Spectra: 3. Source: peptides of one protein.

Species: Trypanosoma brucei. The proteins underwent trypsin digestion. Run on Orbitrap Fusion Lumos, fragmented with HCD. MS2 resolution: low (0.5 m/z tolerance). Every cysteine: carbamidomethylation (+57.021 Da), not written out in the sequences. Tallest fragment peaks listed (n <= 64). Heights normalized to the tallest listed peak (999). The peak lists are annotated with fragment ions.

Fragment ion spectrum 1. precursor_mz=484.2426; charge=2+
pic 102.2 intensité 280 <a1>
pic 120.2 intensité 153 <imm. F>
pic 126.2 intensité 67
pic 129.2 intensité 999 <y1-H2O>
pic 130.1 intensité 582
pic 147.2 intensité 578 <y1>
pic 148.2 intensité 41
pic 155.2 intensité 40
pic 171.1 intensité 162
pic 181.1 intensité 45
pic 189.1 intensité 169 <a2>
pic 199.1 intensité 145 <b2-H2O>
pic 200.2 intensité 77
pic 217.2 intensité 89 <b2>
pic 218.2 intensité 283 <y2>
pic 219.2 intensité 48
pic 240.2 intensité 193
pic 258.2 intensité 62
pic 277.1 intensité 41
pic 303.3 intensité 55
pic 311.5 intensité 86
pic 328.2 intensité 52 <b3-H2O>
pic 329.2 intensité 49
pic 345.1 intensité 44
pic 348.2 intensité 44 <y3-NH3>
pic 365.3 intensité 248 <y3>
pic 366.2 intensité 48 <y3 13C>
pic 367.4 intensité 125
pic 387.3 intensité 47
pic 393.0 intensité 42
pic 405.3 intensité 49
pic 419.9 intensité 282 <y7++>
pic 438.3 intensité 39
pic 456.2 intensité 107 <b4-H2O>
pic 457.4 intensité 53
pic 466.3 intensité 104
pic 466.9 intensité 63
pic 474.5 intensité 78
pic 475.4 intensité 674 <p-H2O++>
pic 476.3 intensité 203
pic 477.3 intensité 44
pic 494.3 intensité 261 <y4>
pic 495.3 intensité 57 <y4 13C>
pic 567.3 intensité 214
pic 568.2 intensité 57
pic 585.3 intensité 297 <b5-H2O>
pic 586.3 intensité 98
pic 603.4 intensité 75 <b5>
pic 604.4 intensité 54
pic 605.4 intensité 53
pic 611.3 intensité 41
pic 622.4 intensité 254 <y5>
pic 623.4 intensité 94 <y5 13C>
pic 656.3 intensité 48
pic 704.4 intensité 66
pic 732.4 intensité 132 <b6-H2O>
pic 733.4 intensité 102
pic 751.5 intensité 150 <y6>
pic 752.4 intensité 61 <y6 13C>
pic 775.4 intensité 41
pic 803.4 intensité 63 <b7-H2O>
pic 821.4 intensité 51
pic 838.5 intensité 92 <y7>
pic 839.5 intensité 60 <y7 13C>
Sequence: ESEKEFAK, 99%

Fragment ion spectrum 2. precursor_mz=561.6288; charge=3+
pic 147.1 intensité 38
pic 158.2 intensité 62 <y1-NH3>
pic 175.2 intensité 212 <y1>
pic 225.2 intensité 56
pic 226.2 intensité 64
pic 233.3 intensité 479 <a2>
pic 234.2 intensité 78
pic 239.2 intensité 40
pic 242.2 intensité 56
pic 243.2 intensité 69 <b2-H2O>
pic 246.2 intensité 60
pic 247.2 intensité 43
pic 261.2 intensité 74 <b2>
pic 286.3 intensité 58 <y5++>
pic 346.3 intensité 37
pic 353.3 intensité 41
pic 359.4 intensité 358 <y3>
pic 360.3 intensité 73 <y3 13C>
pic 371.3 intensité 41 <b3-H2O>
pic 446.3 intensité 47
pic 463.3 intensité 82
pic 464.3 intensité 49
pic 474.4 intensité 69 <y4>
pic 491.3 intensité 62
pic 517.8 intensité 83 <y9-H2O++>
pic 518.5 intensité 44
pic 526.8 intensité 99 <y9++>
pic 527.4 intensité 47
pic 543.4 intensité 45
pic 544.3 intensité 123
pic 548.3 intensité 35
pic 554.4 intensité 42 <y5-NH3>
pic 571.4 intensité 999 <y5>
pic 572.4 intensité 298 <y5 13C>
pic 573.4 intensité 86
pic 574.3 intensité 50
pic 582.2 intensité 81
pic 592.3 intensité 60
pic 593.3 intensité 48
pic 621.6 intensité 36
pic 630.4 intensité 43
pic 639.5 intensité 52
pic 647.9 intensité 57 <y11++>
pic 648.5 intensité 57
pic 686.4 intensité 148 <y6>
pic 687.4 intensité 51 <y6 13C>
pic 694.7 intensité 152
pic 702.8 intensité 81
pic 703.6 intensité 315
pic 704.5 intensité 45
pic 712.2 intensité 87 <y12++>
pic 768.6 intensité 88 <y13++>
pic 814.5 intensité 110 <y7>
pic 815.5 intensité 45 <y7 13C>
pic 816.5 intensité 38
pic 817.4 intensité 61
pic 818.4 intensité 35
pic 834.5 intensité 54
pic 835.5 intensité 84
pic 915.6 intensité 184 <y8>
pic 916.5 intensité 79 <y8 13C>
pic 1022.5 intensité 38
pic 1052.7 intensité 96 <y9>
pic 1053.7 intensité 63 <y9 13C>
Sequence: FLQNQHTKDPDAIR, 99%

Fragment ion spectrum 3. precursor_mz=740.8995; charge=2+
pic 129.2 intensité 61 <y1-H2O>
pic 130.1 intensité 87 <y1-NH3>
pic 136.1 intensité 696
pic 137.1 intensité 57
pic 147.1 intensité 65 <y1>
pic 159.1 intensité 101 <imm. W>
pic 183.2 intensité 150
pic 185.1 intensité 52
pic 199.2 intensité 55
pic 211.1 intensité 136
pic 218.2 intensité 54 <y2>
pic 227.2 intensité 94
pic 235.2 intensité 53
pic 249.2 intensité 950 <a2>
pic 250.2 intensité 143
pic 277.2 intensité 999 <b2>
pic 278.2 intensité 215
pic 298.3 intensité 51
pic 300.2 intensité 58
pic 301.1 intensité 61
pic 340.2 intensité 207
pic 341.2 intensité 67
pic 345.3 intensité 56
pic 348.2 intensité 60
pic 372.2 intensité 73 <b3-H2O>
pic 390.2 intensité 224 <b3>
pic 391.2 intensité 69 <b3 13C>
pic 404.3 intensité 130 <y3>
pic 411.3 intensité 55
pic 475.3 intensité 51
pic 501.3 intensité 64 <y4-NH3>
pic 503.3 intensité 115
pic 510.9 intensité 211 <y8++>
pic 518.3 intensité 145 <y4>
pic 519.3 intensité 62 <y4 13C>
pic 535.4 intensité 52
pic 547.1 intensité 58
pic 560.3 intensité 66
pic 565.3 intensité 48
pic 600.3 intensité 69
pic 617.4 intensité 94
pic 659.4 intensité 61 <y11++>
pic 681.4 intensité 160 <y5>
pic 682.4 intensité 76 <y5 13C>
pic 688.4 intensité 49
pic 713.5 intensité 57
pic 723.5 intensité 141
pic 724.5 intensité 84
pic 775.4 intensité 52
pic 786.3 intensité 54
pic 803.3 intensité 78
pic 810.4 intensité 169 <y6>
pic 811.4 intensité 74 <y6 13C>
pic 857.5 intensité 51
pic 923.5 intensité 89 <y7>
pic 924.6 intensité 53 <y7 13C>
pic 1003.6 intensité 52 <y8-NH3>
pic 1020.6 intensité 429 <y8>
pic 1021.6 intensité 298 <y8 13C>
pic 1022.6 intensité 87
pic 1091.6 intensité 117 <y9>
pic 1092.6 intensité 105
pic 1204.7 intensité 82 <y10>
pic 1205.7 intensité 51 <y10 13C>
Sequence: YLLAPLEYNWAK, 99%

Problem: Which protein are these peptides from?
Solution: Complex 1 LYR protein domain-containing protein (Tb10.61.1790, Q388C0).

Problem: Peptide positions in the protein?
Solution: FLQNQHTKDPDAIR (229-242), ESEKEFAK (316-323), YLLAPLEYNWAK (487-498).

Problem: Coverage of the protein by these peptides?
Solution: The peptides include 34 of the 713 residues of the protein (5%).